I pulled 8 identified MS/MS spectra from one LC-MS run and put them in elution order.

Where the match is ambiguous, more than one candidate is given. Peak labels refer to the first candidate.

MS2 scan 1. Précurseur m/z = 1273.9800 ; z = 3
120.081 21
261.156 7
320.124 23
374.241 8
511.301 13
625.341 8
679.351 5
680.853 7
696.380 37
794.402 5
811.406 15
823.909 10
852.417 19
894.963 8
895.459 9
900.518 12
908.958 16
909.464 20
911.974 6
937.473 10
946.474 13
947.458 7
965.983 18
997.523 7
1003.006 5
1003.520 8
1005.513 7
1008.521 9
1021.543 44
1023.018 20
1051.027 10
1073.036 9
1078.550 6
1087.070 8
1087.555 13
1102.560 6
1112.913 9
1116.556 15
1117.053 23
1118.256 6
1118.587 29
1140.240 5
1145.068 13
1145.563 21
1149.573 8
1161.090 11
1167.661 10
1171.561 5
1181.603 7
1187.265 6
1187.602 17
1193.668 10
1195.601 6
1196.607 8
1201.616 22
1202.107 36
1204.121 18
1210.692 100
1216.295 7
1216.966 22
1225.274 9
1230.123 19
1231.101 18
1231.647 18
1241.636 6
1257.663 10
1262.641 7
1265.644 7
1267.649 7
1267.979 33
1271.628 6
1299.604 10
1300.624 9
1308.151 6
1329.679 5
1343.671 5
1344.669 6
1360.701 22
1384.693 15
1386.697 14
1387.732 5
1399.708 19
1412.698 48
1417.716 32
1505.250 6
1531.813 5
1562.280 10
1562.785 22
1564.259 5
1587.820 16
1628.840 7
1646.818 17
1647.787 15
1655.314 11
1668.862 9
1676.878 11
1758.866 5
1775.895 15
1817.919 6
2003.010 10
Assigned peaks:
y2: 261.16
y3: 374.24
y4: 511.30
y5: 625.34
y6: 696.38
y7: 811.41
y9: 1021.54
y13: 1360.70
y13 2+: 680.85
y14: 1417.72
y16: 1587.82
y18: 1775.90
y21: 2003.01
y23 2+: 1087.07
y25 2+: 1204.12
y33 2+: 1676.88
y35 3+: 1216.30
b3: 320.12
b10: 1171.56
b11: 1299.60
b12: 1412.70
b14: 1646.82
b14 2+: 823.91
b15 2+: 852.42
b16 2+: 908.96
b17 2+: 937.47
b18 2+: 965.98
b20 2+: 1051.03
b21 2+: 1116.56
b22 2+: 1145.07
b23 2+: 1201.62
b24 2+: 1230.12
b28 2+: 1399.71
b31 2+: 1562.28
y6-NH3: 679.35
y9-H2O: 1003.52
y13-NH3: 1343.67
y18-NH3: 1758.87
y23-NH3 2+: 1078.55
y25-NH3 2+: 1195.60
parent-H2O 3+: 1267.65
parent-NH3 3+: 1267.98
Imm-F: 120.08
b16 2+ M+1: 909.46
b21 2+ M+1: 1117.05
b22 2+ M+1: 1145.56
b23 2+ M+1: 1202.11
y13-NH3 M+1: 1344.67
b31 2+ M+1: 1562.79
Putative peptide: GDFFPPERPQQLPHGLGGIGMGLGPGGQPIDANHLNK via the M+1 peak
Confidence: probable
PTMs: none
Explained intensity: 57%

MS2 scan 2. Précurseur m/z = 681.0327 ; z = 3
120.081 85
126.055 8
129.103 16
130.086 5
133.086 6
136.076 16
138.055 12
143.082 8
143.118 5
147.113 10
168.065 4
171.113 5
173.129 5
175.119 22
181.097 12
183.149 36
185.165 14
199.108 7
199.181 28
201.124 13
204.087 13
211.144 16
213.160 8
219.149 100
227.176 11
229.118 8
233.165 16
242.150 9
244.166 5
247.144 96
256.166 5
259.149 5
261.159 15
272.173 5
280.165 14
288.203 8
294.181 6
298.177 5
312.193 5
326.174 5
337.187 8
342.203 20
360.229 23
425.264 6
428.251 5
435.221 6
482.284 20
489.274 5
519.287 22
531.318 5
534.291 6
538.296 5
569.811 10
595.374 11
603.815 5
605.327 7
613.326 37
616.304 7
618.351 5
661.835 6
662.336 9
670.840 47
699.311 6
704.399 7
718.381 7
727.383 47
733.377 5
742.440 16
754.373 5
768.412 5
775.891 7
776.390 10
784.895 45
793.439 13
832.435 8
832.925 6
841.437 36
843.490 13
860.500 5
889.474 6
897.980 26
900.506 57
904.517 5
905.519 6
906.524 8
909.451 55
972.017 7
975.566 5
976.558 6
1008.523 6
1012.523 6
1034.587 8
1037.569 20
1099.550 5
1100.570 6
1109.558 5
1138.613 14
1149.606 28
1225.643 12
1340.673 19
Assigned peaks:
y1: 175.12
y2: 288.20
y3: 425.26
y4: 482.28
y5: 595.37
y6: 742.44
y7: 843.49
y8: 900.51
y9: 1037.57
y9 2+: 519.29
y10: 1138.61
y10 2+: 569.81
y11: 1225.64
y11 2+: 613.33
y12: 1340.67
y12 2+: 670.84
y13 2+: 727.38
y14 2+: 784.90
y15 2+: 841.44
y16 2+: 897.98
b2: 247.14
b3: 360.23
y12-H2O 2+: 661.84
y13-H2O 2+: 718.38
y14-H2O 2+: 775.89
y14-NH3 2+: 776.39
y15-H2O 2+: 832.44
y15-NH3 2+: 832.93
y16-NH3 2+: 889.47
a2: 219.15
int LG-CO: 143.12
int LG: 171.11
int LI-CO: 199.18
int ID-CO: 201.12
int LI: 227.18
int ID: 229.12
int FL-CO: 233.17
int FL: 261.16
int LID: 342.20
int FLID: 489.27
Imm-F: 120.08
y12-H2O 2+ M+1: 662.34
Putative peptide: VFLIDLN(+0.98)STHGTFLGHIR
Confidence: confident
PTMs: deamidation on N7
Precursor error: -1.5 ppm
Explained intensity: 65%

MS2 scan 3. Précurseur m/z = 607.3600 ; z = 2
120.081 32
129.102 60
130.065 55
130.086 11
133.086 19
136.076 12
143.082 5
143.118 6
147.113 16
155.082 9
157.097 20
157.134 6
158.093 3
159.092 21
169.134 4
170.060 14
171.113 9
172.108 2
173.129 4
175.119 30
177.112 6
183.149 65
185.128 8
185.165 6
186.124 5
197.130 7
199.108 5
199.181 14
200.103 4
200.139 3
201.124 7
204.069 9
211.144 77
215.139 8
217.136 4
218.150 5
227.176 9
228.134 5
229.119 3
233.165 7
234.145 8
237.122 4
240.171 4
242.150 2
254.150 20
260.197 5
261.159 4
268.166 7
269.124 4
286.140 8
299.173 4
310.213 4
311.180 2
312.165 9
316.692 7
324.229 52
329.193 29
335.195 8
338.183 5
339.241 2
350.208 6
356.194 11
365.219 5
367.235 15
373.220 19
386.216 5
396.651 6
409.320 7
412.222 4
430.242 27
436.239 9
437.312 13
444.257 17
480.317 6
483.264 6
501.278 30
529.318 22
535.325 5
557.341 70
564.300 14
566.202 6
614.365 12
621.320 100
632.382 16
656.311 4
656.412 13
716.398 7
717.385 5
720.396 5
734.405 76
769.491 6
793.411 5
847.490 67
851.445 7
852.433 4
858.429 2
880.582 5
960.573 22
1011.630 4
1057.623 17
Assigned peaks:
y1: 147.11
y2: 234.15
y3: 335.20
y4: 436.24
y6: 564.30
y7: 621.32
y8: 734.41
y9: 847.49
y10: 960.57
y11: 1057.62
y11 2+: 529.32
b1: 157.10
b2: 254.15
b3: 367.24
b4: 480.32
y1-NH3: 130.09
y8-H2O: 716.40
y8-NH3: 717.39
a1: 129.10
a3: 339.24
int IGG: 228.13
int IGGA: 299.17
int PLL: 324.23
int PLLI: 437.31
Putative peptide: (+43.01)-IPLLIGGATTSK
Confidence: confident
PTMs: carbamylation on the N-terminus
Precursor error: -1.9 ppm
Explained intensity: 40%

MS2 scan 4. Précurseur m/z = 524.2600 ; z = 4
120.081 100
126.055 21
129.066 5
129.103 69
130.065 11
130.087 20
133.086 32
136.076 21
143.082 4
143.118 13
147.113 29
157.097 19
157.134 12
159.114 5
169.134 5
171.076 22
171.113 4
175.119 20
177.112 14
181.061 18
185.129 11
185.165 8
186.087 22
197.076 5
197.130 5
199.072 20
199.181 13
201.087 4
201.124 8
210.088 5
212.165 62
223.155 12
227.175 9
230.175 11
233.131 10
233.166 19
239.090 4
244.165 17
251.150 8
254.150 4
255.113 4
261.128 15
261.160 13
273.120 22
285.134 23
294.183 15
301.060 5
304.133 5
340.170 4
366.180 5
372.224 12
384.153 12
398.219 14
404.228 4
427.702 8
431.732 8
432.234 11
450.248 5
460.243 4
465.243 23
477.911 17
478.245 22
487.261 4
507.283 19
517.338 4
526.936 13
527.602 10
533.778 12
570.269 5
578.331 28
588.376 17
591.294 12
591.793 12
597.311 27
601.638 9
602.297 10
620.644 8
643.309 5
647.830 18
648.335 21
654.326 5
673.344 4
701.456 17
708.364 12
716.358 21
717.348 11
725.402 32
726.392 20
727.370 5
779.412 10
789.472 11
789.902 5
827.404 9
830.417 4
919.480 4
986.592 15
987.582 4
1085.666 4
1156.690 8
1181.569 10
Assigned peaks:
y1: 147.11
y2: 294.18
y4: 465.24
y5: 578.33
y6: 725.40
y7 2+: 431.73
y8: 919.48
y8 2+: 460.24
y9 2+: 533.78
y10: 1181.57
y10 2+: 591.29
y11 2+: 647.83
y12 2+: 716.36
y12 3+: 477.91
y13 2+: 789.90
y13 3+: 526.94
y1-H2O: 129.10
y1-NH3: 130.09
y6-NH3: 708.36
b2-H2O: 199.07
b4-H2O: 384.15
int SGQ: 273.12
int HID: 366.18
int LFH: 398.22
Imm-F: 120.08
y7 2+ M+1: 432.23
y12 3+ M+1: 478.25
y10 2+ M+1: 591.79
y11 2+ M+1: 648.34
Putative peptide: ESGQLFHIDFGHFLGNFK via the M+1 peak
Confidence: probable
PTMs: none
Explained intensity: 42%

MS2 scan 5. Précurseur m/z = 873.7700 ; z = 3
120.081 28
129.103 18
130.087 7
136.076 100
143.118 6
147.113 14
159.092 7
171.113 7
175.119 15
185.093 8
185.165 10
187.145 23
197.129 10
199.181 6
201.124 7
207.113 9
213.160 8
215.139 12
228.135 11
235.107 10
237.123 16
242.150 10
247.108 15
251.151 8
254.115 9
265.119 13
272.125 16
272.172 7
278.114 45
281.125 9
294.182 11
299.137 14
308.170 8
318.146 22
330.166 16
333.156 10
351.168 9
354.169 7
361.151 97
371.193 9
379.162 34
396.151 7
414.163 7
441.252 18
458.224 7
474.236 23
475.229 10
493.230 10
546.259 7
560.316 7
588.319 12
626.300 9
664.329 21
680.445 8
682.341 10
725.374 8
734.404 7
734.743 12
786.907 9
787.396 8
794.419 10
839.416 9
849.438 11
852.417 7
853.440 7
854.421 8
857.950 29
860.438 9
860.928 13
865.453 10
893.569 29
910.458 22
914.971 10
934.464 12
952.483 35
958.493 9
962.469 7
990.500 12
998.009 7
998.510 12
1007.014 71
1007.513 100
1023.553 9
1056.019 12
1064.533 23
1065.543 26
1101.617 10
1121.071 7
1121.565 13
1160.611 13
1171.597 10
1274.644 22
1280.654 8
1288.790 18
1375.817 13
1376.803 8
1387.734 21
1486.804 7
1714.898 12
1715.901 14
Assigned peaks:
y1: 147.11
y2: 294.18
y3: 441.25
y4: 588.32
y5: 725.37
y6: 839.42
y7: 910.46
y8: 1023.55
y9: 1160.61
y10: 1274.64
y11: 1387.73
y12: 1486.80
y14: 1714.90
y14 2+: 857.95
y15 2+: 914.97
y16 2+: 958.49
y17 2+: 1007.01
y18 2+: 1064.53
y19 2+: 1121.07
y20 2+: 1171.60
b2: 278.11
b3: 379.16
y1-H2O: 129.10
y1-NH3: 130.09
y14-NH3 2+: 849.44
y17-H2O 2+: 998.01
y17-NH3 2+: 998.51
y18-NH3 2+: 1056.02
b3-H2O: 361.15
b4-H2O: 474.24
a3: 351.17
int PS: 185.09
int VL-CO: 185.17
int TI-CO: 187.15
int TI-H2O: 197.13
int VL: 213.16
int TI: 215.14
int LN: 228.14
int YT-CO: 237.12
int YT-H2O: 247.11
int HL: 251.15
int YT: 265.12
int PSN-H2O: 281.13
int PSN: 299.14
int TID: 330.17
int DPSN: 414.16
int YTID: 493.23
int PSNPMV: 626.30
Imm-F: 120.08
Imm-Y: 136.08
y17 2+ M+1: 1007.51
y19 2+ M+1: 1121.57
y14 M+1: 1715.90
Putative peptide: (+43.01)-AYTIDPSNPMVLNHLANHFFFK
Confidence: probable
PTMs: carbamylation on the N-terminus
Precursor error: +5.4 ppm
Explained intensity: 67%

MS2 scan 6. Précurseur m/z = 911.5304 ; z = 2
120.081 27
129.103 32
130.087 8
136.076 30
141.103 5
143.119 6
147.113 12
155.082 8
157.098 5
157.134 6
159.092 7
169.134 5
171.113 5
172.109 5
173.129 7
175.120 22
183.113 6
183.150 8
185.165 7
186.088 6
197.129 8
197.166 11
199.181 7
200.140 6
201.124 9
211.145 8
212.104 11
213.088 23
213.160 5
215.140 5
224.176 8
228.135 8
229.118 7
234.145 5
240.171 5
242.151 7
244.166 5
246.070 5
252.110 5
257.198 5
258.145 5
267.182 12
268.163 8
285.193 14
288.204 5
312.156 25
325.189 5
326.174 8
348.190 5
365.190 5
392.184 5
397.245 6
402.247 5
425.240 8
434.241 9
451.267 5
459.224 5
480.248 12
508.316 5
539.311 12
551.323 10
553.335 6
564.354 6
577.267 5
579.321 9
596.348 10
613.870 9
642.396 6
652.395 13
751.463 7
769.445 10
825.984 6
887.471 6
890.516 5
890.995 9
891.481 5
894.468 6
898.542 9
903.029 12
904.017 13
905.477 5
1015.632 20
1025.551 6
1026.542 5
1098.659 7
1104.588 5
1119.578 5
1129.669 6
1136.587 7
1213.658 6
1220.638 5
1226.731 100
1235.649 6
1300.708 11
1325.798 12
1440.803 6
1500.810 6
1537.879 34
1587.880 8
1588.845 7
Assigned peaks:
y1: 175.12
y2: 288.20
y3: 451.27
y4: 564.35
y8: 1015.63
y8 2+: 508.32
y9: 1129.67
y10: 1226.73
y10 2+: 613.87
y11: 1325.80
y13: 1537.88
y13 2+: 769.45
y14 2+: 825.98
b1: 172.11
b2: 285.19
y3-NH3: 434.24
b2-H2O: 267.18
b2-NH3: 268.16
b4-NH3: 480.25
b5-NH3: 579.32
b8-NH3: 887.47
a2: 257.20
parent-NH3 2+: 903.03
int PDV: 312.16
int NPL: 325.19
int LPD: 326.17
int LPDV: 425.24
Imm-Y: 136.08
Putative peptide: (+43.01)-KLPDVPNPLQILYIR
Confidence: confident
PTMs: carbamylation on the N-terminus
Precursor error: -2.7 ppm
Explained intensity: 42%

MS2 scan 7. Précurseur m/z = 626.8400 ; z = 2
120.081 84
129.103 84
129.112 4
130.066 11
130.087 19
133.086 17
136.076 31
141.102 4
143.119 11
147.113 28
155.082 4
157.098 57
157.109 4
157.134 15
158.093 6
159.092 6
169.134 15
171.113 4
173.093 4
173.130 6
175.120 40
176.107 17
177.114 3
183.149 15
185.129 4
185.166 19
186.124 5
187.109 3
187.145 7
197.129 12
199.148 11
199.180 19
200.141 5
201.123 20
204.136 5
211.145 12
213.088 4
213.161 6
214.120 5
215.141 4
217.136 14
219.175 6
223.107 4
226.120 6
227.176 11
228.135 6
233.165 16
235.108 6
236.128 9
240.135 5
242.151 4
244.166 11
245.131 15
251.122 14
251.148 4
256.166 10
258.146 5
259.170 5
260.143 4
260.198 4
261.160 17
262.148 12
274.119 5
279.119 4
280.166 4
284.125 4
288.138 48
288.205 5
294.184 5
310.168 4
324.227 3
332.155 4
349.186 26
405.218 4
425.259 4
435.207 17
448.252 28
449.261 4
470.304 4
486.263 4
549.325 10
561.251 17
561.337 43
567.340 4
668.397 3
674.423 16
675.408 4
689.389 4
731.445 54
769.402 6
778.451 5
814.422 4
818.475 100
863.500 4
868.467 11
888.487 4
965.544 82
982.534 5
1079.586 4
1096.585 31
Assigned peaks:
y1: 175.12
y3: 349.19
y4: 448.25
y5: 561.34
y6: 674.42
y7: 731.45
y8: 818.48
y9: 965.54
y10: 1096.59
b1: 157.10
b2: 288.14
b3: 435.21
y1-H2O: 157.11
y1-NH3: 158.09
y3-NH3: 332.16
b5-H2O: 561.25
a1: 129.10
a2: 260.14
int GL-CO: 143.12
int GL: 171.11
int LV-CO: 185.17
int VS: 187.11
int LL-CO: 199.18
int LV: 213.16
int LL: 227.18
int FS: 235.11
int SGL-H2O: 240.14
int MF-CO: 251.12
int SGL: 258.15
int MF: 279.12
Imm-F: 120.08
Putative peptide: (+43.01)-LMFSGLLVSSR
Confidence: confident
PTMs: carbamylation on the N-terminus
Precursor error: +0.7 ppm
Explained intensity: 61%

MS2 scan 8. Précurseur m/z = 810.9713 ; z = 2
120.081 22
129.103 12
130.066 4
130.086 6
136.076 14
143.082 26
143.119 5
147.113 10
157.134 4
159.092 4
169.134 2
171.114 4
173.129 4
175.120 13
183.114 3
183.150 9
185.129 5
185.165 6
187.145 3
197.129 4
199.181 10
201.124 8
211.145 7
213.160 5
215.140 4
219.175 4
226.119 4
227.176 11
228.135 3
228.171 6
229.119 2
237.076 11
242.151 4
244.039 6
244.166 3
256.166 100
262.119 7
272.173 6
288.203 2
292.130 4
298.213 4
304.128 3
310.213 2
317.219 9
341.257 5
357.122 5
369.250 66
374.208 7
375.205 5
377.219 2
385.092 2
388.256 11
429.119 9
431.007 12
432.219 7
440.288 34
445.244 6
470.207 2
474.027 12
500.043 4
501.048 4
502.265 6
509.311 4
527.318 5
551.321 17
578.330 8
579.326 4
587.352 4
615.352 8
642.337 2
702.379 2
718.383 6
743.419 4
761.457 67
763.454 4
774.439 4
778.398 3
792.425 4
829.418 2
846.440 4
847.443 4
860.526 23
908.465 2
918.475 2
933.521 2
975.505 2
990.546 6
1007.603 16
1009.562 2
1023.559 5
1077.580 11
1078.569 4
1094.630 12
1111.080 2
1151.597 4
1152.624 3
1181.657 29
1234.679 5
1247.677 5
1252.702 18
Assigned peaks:
y1: 147.11
y3: 317.22
y4: 388.26
y5: 551.32
y7: 761.46
y8: 860.53
y9: 1007.60
y10: 1094.63
y11: 1181.66
y12: 1252.70
b1: 143.08
b2: 256.17
b3: 369.25
b4: 440.29
b5: 527.32
y1-H2O: 129.10
y1-NH3: 130.09
y12-H2O: 1234.68
b5-H2O: 509.31
a2: 228.17
a3: 341.26
int GL-CO: 143.12
int LA-CO: 157.13
int VP-CO: 169.13
int GL: 171.11
int PI-CO: 183.15
int LA: 185.13
int VP: 197.13
int LL-CO: 199.18
int PI: 211.15
int LL: 227.18
int AGL: 242.15
int YAG: 292.13
int LLA: 298.21
int VPI: 310.21
int PIY: 374.21
int PIYA: 445.24
int PIYAG: 502.27
int PIYAGL: 615.35
Imm-F: 120.08
Imm-Y: 136.08
Putative peptide: (+43.01)-VLLASSFVPIYAGLK
Confidence: confident
PTMs: carbamylation on the N-terminus
Precursor error: -0.4 ppm
Explained intensity: 69%

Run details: The sample comes from Homo sapiens. HEK293 protein digest; peptides focused on 7 cm IPG strips (pH 3-10 linear or other gradients), strips cut into pieces, peptides eluted and analysed by LC-MS/MS on a Q Exactive. Sample conditions: run type: fraction series; strain: HEK293; material: cells; dose: 250 µg peptide; fraction: 05. The proteins underwent trypsin digestion. Acquired with HCD fragmentation.